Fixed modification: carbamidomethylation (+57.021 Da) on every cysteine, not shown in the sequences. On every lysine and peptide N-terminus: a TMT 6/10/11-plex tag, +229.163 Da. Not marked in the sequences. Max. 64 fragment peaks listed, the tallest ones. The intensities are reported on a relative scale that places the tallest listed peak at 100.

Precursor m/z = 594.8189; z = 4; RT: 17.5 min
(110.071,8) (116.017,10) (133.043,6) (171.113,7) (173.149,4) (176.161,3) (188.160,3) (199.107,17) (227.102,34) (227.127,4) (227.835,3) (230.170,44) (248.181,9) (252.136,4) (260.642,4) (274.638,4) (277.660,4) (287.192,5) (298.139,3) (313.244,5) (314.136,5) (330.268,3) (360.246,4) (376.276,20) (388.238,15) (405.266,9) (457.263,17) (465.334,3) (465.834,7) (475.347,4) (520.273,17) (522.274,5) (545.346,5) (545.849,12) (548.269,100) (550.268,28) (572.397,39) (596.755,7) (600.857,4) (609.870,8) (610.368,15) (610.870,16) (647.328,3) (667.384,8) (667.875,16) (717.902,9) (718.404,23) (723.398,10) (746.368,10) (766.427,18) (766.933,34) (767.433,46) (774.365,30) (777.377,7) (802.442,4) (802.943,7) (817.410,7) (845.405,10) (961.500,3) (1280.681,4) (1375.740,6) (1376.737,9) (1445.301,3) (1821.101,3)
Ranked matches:
- GTCPEAPTDECKPVK (99%)
Intensity explained: 47%
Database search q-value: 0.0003
From protein: Serotransferrin (TF, P02787)
Position in protein: 348-362
Taxon: Homo sapiens
Observed mass: 2375.246 Da
Cleavage: one end was not made by the enzyme
Matched peaks: 133.043 (imm(C(cam))); 230.170 (intact tag); 287.192 (b1); 298.139 (int. PEA); 314.136 (int. PTD); 360.246 (a2); 376.276 (y1); 388.238 (b2); 465.334 (y4 2+); 475.347 (y2); 520.273 (a3); 545.346 (y5 2+); 548.269 (b3); 572.397 (y3); 600.857 (y6-H2O 2+); 609.870 (y6 2+); 667.384 (y7 2+); 717.902 (y8 2+); 746.368 (a5); 766.427 (y9 2+); 774.365 (b5); 817.410 (a6); 845.405 (b6)

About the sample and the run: This one is from Homo sapiens. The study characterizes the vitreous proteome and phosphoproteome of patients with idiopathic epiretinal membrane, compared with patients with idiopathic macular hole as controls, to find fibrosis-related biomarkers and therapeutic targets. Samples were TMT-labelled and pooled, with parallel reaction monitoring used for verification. Recorded for this sample: material: vitreous humor. Proteolysis: trypsin. Instrument: Orbitrap Exploris 480 (fragmentation by HCD).